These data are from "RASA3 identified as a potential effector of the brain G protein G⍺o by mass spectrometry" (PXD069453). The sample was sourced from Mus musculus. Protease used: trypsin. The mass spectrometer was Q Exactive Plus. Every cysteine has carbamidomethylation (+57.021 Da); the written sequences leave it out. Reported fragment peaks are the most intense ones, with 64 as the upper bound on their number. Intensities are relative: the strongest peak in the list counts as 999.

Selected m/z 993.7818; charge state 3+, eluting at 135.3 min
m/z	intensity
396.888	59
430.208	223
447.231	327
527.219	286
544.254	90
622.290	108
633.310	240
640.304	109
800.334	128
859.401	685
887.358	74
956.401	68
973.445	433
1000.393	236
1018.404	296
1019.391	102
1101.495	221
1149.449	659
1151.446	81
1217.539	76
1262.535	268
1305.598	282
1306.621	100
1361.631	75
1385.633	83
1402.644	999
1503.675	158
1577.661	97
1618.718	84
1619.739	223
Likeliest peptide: SSQHSLCSMMIVDTPGFQNPEWGGSAR, probability 99%
Monoisotopic mass: 2978.3109 Da
Error: +4.2 ppm
Share of listed intensity explained: 87%
Backbone bonds with an ion: 16 of 26
Source protein: Unconventional myosin-XVIIIa (Myo18a, Q9JMH9)
Protein positions: 775-801
Taxon: Mus musculus
Precursor neutral mass: 2978.324 Da
Residues the ladder does not order: S1-S5, G16-F17, P20-E21, G23-R27
Peak annotations:
- 447.231: y5
- 633.310: y6 +W
- 859.401: y8 +PE
- 430.208: y8++
- 973.445: y9 +N
- 1101.495: y10 +Q
- 1305.598: y12 +GF
- 1402.644: y13 +P
- 1503.675: y14 +T
- 1618.718: y15 +D
- 527.219: b5
- 640.304: b6 +L
- 800.334: b7 +C
- 887.358: b8 +S
- 1018.404: b9 +M
- 1149.449: b10 +M
- 1262.535: b11 +I
- 1577.661: b14 +VDT
- 1385.633: y13-NH3
- 622.290: b6-H2O
- 1000.393: b9-H2O